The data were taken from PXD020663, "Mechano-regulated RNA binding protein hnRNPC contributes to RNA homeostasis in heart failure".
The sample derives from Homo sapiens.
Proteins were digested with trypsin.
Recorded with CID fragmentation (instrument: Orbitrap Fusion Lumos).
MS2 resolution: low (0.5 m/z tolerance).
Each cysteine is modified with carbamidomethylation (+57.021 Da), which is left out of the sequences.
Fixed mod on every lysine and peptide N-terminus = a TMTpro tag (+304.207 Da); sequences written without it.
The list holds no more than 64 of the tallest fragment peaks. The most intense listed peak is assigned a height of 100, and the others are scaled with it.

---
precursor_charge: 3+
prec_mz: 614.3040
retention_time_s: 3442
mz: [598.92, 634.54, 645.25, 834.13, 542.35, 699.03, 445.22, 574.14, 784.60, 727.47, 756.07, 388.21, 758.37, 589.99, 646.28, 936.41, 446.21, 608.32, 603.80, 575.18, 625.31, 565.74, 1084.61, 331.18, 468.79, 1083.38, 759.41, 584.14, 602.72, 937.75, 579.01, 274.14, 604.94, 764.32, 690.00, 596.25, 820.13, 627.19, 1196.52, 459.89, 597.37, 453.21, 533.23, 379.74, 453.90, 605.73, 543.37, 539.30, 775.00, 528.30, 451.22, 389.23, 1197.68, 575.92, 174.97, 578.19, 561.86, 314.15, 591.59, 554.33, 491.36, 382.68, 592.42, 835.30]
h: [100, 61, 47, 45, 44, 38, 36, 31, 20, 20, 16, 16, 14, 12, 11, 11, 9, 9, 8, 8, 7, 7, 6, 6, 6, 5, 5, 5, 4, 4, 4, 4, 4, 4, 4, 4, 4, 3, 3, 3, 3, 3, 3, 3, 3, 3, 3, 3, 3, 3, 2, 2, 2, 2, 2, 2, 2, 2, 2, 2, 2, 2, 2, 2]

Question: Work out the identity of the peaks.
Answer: y1 at 174.97, y2 at 274.14, y3 at 331.18, y4 at 388.21, y5 at 445.22, y6 at 574.14, y7 at 645.25, y8 at 758.37, y8 2+ at 379.74, y9 2+ at 453.21, y11 2+ at 539.30, y12 2+ at 603.80, b2 at 491.36, b3 at 578.19, b5 at 764.32, b7 at 936.41, b8 at 1083.38, b8 2+ at 542.35, b9 at 1196.52, b9 2+ at 598.92, b10 2+ at 634.54, b11 2+ at 699.03, b12 2+ at 727.47, b13 2+ at 756.07, b14 2+ at 784.60, b15 2+ at 834.13, y3-NH3 at 314.15, y7-H2O at 627.19, b8-H2O 2+ at 533.23, b9-H2O 2+ at 589.99, b10-H2O 2+ at 625.31, precursor-H2O 3+ at 608.32, y4 13C at 389.23, y5 13C at 446.21, y6 13C at 575.18, y7 13C at 646.28, y8 13C at 759.41, b9 13C at 1197.68

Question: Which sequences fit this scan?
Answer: ADSGEGDFLAEGGGVR - 99%